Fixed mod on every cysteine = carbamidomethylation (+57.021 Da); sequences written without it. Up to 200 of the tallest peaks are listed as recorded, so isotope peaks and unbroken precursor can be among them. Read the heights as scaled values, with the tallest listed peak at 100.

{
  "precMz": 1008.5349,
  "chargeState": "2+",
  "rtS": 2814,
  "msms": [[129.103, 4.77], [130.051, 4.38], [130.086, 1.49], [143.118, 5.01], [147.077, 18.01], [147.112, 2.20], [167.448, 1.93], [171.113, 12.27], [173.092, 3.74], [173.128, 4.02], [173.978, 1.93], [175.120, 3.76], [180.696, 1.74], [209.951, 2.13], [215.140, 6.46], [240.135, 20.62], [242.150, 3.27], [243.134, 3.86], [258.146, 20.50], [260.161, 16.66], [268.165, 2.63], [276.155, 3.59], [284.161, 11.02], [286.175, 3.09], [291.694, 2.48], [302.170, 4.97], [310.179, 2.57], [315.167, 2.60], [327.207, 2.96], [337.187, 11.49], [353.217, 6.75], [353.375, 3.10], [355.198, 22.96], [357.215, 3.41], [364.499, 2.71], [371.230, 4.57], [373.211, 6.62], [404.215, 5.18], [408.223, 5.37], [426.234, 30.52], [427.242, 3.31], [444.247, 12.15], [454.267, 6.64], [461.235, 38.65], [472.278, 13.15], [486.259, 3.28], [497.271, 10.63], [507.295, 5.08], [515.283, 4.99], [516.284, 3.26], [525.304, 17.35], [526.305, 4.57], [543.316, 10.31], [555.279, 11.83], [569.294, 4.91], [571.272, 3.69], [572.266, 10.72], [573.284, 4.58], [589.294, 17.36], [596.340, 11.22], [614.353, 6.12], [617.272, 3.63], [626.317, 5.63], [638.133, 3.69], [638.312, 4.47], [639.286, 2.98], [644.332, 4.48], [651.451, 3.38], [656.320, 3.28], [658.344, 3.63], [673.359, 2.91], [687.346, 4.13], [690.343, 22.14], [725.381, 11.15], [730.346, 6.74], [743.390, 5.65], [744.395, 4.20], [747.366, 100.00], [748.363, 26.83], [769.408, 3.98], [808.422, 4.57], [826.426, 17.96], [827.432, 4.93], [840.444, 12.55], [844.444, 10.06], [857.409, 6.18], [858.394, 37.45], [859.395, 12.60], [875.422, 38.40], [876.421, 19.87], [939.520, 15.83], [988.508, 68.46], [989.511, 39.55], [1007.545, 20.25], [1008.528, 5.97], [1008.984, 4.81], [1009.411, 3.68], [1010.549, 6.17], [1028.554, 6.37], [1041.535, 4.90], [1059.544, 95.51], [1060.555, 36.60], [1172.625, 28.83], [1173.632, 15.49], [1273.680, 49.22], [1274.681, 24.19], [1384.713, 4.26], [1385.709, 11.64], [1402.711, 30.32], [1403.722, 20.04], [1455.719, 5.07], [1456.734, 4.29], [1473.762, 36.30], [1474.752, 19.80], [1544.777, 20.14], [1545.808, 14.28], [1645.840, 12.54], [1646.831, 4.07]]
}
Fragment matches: y1-H2O 129.103, y1-NH3 130.086, a2 143.118, y1 147.112, b2 171.113, int(TA) 173.092, int(LT) 215.140, b3-H2O 240.135, int(LQ) 242.150, b3 258.146, int(LTA-H2O) 268.165, y2 276.155, int(SLT-H2O) 284.161, int(LTA) 286.175, int(SLT) 302.170, b4-H2O 353.217, int(LTAA) 357.215, b4 371.230, int(SLTA) 373.211, y3 404.215, b5-H2O 454.267, y4 461.235, b5 472.278, b6-H2O 525.304, b6-H2O 13C 526.305, b6 543.316, y5-NH3 572.266, y5 589.294, b7-H2O 596.340, b7 614.353, y6 690.343, b8-H2O 725.381, y7-NH3 730.346, b8 743.390, b8 13C 744.395, y7 747.366, y7 13C 748.363, b9-H2O 826.426, b9-H2O 13C 827.432, b9 844.444, y8-H2O 857.409, y8-NH3 858.394, y8-NH3 13C 859.395, y8 875.422, y8 13C 876.421, b10-H2O 939.520, y9 988.508, y9 13C 989.511, b11-H2O 1010.549, b11 1028.554, y10-H2O 1041.535, y10 1059.544, y10 13C 1060.555, y11 1172.625, y11 13C 1173.632, y12 1273.680, y12 13C 1274.681, y13-H2O 1384.713, y13-NH3 1385.709, y13 1402.711, y13 13C 1403.722, y14 1473.762, y15 1544.777, y16 1645.840, y16 13C 1646.831
Putative peptide: AVSLTAAETLALQGTQGQEK
Posterior probability: 99%
Modified residues: none
Molecular formula: C85H146N24O32
Calculated mass: 2015.0535 Da
Precursor mass error: +0.9 ppm
From protein: Zinc finger protein 232 (ZNF232, Q9UNY5)
Protein positions: 29-48
Species: Homo sapiens
Precursor neutral mass: 2015.055 Da
Stretches of unproven order: A1-V2

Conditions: The sample material stems from Homo sapiens. MS/MS fragmentation: HCD.